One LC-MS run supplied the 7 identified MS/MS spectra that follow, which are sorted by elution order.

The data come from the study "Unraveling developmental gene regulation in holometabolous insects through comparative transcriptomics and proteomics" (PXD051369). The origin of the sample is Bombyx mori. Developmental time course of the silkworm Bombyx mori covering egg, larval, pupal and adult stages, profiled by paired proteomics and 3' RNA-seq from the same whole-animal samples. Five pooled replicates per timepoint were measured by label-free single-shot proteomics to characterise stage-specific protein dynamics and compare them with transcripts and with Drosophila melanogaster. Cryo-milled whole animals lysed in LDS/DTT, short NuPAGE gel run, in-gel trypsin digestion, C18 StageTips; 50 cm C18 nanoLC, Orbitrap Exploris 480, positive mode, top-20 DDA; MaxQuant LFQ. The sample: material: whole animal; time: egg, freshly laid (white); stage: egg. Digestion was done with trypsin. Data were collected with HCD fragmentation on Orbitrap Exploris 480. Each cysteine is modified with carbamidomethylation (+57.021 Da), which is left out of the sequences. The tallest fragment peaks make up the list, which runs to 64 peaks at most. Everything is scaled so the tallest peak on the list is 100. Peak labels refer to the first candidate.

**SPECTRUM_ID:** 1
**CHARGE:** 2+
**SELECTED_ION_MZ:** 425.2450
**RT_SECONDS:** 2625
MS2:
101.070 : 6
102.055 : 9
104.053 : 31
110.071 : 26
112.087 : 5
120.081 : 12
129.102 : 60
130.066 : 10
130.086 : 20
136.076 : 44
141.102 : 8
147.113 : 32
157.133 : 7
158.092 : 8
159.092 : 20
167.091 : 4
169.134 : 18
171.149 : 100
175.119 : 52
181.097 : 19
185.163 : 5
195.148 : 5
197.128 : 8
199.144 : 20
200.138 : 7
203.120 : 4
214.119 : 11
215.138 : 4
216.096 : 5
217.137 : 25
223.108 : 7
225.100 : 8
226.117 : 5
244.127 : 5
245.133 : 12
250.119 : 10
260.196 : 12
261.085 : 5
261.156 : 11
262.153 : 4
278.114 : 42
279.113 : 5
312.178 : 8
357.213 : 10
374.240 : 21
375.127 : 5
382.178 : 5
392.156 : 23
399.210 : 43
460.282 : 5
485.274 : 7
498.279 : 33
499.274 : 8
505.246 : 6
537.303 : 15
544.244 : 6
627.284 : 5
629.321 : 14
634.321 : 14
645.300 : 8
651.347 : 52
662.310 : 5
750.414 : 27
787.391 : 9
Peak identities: {"147.113": "y1 +K", "260.196": "y2 +L", "374.240": "y3 +N", "537.303": "y4 +Y", "651.347": "y5 +N", "750.414": "y6 +V", "199.144": "b2 +VV", "129.102": "y1-H2O", "130.086": "y1-NH3", "357.213": "y3-NH3", "634.321": "y5-NH3", "171.149": "a2", "392.156": "internal NYN", "136.076": "Y immonium"}
Best candidate: VVNYNLK - firm

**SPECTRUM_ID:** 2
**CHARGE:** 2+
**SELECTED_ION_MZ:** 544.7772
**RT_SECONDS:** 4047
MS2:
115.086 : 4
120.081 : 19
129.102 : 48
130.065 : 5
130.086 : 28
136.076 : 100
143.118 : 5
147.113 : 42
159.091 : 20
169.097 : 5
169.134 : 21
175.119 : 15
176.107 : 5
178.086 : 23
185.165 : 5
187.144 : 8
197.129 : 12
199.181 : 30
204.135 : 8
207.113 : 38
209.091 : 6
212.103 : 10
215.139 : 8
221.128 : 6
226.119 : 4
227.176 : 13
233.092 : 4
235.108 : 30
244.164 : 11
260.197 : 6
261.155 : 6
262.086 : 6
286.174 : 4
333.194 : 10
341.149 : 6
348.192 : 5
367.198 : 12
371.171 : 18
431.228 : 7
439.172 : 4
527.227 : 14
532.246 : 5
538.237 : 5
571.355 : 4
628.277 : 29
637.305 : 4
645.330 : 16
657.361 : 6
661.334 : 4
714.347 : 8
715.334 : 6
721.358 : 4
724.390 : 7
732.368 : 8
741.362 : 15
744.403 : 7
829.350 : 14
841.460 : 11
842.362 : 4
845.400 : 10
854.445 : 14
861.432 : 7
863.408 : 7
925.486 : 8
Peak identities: {"147.113": "y1 +K", "204.135": "y2 +G", "367.198": "y3 +Y", "527.227": "y4 +C", "628.277": "y5 +T", "741.362": "y6 +I", "854.445": "y7 +L", "925.486": "y8 +A", "235.108": "b2 +YA", "348.192": "b3 +L", "129.102": "y1-H2O", "130.086": "y1-NH3", "207.113": "a2", "187.144": "internal IT-CO", "197.129": "internal IT-H2O", "199.181": "internal LI-CO", "215.139": "internal IT", "227.176": "internal LI", "262.086": "internal TC", "538.237": "internal ITCY", "136.076": "Y immonium"}
Best candidate: YALITCYGK - firm

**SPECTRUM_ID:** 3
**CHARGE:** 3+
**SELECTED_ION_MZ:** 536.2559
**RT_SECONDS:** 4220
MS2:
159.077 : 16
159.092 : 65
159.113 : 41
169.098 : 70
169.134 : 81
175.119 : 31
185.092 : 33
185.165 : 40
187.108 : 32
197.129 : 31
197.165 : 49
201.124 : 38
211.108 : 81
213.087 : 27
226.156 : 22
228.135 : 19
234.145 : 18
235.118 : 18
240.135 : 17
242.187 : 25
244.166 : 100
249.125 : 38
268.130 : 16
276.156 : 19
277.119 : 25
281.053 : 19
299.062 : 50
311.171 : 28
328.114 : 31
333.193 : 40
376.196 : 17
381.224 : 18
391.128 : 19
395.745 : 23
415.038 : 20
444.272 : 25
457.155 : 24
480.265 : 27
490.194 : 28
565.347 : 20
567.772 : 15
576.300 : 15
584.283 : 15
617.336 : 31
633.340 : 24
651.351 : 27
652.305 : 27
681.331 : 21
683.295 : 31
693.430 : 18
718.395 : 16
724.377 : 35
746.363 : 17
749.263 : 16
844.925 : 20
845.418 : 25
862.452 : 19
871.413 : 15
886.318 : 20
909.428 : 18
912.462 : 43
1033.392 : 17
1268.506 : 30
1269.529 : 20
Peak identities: {"333.193": "y2 +WK", "480.265": "y3 +F", "746.363": "y5 +EH", "909.428": "y6 +Y", "683.295": "y10(2+)", "242.187": "b2 +KI", "159.092": "W immonium"}
Best candidate: KIPDDEYEHFWK - good

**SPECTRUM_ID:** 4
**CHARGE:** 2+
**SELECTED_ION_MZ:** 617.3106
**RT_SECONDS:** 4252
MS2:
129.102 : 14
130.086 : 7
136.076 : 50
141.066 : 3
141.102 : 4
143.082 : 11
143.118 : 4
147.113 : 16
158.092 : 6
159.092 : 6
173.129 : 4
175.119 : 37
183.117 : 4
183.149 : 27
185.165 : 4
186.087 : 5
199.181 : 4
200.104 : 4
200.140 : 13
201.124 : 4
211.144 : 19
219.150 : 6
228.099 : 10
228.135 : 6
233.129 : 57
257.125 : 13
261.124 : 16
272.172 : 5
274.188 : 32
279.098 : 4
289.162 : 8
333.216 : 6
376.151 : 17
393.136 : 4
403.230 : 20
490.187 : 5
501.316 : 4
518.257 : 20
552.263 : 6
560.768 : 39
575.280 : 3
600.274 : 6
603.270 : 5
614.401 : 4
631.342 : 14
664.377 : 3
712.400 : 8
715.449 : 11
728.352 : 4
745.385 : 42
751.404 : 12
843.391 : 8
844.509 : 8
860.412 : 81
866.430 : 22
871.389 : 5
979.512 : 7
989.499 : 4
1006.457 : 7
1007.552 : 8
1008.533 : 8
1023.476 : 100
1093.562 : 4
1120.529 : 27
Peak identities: {"175.119": "y1 +R", "274.188": "y2 +V", "403.230": "y3 +E", "518.257": "y4 +D", "631.342": "y5 +L", "745.385": "y6 +N", "860.412": "y7 +D", "1023.476": "y8 +Y", "1120.529": "y9 +P", "560.768": "y9(2+)", "211.144": "b2 +LP", "158.092": "y1-NH3", "728.352": "y6-NH3", "843.391": "y7-NH3", "1006.457": "y8-NH3", "183.149": "a2", "200.140": "internal NL-CO", "228.135": "internal NL", "233.129": "internal PY-CO", "261.124": "internal PY", "279.098": "internal YD", "376.151": "internal PYD", "136.076": "Y immonium"}
Best candidate: LPYDNLDEVR - firm

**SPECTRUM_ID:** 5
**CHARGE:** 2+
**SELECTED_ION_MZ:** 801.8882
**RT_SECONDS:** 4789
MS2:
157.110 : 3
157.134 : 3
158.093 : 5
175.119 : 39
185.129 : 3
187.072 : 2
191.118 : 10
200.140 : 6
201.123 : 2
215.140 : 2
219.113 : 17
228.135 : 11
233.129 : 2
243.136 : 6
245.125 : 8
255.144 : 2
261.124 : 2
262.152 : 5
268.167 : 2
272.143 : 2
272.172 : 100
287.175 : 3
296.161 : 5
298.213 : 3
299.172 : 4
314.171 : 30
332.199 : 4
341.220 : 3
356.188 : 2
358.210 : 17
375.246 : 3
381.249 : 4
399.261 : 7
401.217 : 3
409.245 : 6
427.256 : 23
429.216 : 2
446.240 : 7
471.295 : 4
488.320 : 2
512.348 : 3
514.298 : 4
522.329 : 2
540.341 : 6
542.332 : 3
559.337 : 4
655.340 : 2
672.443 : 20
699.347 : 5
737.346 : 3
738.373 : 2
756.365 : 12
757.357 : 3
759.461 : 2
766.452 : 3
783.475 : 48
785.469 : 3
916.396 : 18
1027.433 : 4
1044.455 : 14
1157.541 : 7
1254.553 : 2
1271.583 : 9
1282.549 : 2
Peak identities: {"175.119": "y1 +R", "272.172": "y2 +P", "699.347": "y6", "756.365": "y7 +G", "916.396": "y8 +C", "1044.455": "y9 +Q", "1157.541": "y10 +L", "1271.583": "y11 +N", "219.113": "b2 +FA", "332.199": "b3 +I", "446.240": "b4 +N", "157.110": "y1-H2O", "158.093": "y1-NH3", "255.144": "y2-NH3", "1027.433": "y9-NH3", "1254.553": "y11-NH3", "429.216": "b4-NH3", "191.118": "a2", "157.134": "internal AI-CO", "185.129": "internal AI", "200.140": "internal IN-CO", "228.135": "internal IN", "299.172": "internal AIN", "341.220": "internal INL"}
Best candidate: FAINLQCGPNTDPR - firm

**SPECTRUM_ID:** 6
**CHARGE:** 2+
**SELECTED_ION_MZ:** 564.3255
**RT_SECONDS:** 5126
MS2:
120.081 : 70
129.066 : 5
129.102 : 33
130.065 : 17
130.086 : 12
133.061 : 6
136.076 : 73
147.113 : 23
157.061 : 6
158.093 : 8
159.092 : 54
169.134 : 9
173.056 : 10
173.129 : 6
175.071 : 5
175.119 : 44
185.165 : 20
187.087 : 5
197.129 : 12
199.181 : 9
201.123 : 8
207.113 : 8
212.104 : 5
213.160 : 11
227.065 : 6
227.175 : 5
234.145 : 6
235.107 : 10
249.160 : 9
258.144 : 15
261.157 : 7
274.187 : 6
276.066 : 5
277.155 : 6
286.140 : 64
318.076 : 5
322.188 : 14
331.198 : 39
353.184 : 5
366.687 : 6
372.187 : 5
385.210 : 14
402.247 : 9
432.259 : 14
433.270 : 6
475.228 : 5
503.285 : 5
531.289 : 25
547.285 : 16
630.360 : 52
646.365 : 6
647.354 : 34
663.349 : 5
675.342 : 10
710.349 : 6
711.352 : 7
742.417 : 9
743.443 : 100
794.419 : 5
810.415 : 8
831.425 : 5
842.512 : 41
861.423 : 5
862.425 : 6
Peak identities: {"175.119": "y1 +R", "274.187": "y2 +V", "402.247": "y3 +Q", "531.289": "y4 +E", "630.360": "y5 +V", "743.443": "y6 +L", "842.512": "y7 +V", "173.056": "b2 +DG", "286.140": "b3 +L", "385.210": "b4 +V", "158.093": "y1-NH3", "258.144": "a3"}
Best candidate: DGLVLVEQVR - firm

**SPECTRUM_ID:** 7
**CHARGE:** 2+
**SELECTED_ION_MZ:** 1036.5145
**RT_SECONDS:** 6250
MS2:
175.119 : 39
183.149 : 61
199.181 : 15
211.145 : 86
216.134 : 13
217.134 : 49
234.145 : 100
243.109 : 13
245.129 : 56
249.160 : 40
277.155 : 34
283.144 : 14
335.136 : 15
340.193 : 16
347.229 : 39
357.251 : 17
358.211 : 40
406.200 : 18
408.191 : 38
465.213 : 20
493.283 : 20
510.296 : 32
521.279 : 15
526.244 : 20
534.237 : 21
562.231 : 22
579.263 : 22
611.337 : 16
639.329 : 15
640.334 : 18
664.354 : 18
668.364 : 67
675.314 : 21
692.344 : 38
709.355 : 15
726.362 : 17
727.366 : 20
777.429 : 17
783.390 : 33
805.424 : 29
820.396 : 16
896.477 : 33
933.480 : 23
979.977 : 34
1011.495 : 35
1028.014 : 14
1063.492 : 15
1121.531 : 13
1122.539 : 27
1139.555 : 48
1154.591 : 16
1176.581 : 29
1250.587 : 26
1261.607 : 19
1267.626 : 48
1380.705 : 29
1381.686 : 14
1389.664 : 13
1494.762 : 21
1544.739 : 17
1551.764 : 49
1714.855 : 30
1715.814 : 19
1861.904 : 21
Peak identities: {"234.145": "y2 +SK", "347.229": "y3 +I", "510.296": "y4 +Y", "611.337": "y5 +T", "668.364": "y6 +G", "783.390": "y7 +D", "896.477": "y8 +L", "1011.495": "y9 +D", "1139.555": "y10 +Q", "1267.626": "y11 +Q", "1380.705": "y12 +L", "1494.762": "y13 +N", "1551.764": "y14 +G", "1714.855": "y15 +Y", "1861.904": "y16 +F", "979.977": "y17(2+) +P", "211.145": "b2 +IP", "358.211": "b3 +F", "521.279": "b4 +Y", "692.344": "b6 +GN", "805.424": "b7 +L", "933.480": "b8 +Q", "1176.581": "b10 +QD", "216.134": "y2-H2O", "1121.531": "y10-H2O", "1122.539": "y10-NH3", "1250.587": "y11-NH3", "675.314": "b6-NH3", "1544.739": "b14-H2O", "183.149": "a2", "493.283": "a4", "777.429": "a7", "1028.014": "p-NH3(2+)", "217.134": "internal PF-CO", "245.129": "internal PF", "249.160": "internal YI-CO", "277.155": "internal YI", "335.136": "internal YGN", "408.191": "internal PFY", "465.213": "internal PFYG"}
Best candidate: IPFYGNLQQDLDGTYISK - good